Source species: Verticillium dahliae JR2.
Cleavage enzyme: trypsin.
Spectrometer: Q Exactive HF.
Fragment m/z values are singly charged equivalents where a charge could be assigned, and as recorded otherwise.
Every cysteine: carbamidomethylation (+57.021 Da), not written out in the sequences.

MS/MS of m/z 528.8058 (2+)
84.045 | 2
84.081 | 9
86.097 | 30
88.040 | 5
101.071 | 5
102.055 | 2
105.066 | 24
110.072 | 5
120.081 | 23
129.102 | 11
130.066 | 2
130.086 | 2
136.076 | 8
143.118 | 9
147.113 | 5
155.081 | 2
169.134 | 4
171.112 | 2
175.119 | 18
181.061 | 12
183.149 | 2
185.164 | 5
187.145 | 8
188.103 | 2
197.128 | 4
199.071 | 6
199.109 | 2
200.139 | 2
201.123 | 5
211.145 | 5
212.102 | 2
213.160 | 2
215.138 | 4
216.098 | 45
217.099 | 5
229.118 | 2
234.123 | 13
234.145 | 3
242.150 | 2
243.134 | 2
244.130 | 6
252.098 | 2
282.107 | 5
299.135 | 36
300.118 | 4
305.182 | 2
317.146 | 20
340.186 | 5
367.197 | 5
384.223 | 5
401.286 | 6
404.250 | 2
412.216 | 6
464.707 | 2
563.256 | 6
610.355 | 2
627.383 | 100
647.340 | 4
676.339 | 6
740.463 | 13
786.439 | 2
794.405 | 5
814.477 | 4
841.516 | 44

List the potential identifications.
  SQTIPELIR 0.99

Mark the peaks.
84.045 imm. E-H2O | 86.097 imm. L/I | 101.071 imm. Q | 102.055 imm. E | 175.119 y1+ | 183.149 int(IP-CO) | 187.145 int(TI-CO) | 188.103 a2+ | 197.128 int(TI-H2O) | 199.071 b2-NH3+ | 211.145 int(IP) | 215.138 int(TI) | 216.098 b2+ | 217.099 b2+ isotope | 243.134 int(EL) | 299.135 b3-H2O+ | 300.118 b3-NH3+ | 317.146 b3+ | 340.186 int(IPE) | 401.286 y3+ | 412.216 b4-H2O+ | 610.355 y5-NH3+ | 627.383 y5+ | 740.463 y6+ | 841.516 y7+

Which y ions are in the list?
y1, y3, y5, y6 and y7.